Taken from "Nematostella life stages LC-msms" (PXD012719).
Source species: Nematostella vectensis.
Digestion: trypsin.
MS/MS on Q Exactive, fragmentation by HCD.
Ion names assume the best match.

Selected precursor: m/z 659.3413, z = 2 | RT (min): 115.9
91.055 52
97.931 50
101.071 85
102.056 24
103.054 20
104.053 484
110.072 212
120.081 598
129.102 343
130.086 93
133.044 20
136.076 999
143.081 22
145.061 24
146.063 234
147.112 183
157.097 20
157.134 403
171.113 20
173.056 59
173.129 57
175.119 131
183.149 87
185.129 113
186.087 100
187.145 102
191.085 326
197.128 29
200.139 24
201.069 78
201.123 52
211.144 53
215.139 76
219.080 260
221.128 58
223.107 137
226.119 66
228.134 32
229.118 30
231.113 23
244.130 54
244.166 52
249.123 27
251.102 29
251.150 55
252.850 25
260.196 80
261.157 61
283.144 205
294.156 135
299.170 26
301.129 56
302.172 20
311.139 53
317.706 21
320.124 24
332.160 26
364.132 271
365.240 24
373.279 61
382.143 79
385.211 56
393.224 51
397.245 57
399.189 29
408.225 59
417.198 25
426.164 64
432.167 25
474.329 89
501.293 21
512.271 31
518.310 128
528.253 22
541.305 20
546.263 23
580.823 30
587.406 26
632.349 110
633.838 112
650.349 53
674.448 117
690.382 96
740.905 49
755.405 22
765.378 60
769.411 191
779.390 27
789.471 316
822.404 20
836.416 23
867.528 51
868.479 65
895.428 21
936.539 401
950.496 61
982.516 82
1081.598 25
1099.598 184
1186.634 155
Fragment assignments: Y immonium 136.076, F immonium 120.081, M immonium 104.053, y8 936.539, y1-H2O 129.102, a2 191.085, y7 789.471, b3-H2O 364.132, b2 219.080, internal-YF-CO 283.144, y9 1099.598, y1 147.112, y10 1186.634, internal-SY-CO 223.107, y6 674.448, internal-LT-CO 187.145, y1-NH3 130.086, y4 474.329, y2 260.196, b3 382.143, b2-H2O 201.069, internal-LT 215.139, internal-YFD 426.164, y3 373.279, internal-SL-CO 173.129, internal-YF 311.139, internal-SL 201.123, internal-SY 251.102, internal-LT-H2O 197.128, y5 587.406, y9-H2O 1081.598, internal-DSLT 417.198, y9-H2O++ 541.305, internal-SLT 302.172
Proposed peptide: MSYFDSLTILK
Probability correct: 99%
Competing matches: nothing close
Modified residues: none | Chemical formula: C61H96N12O18S | Calculated mass: 1316.6686 Da | Error: -0.4 ppm | Share of listed intensity explained: 59% | Observed mass: 1316.668 Da | Peptide ends: one end was not made by the enzyme | Order not shown by the fragments: none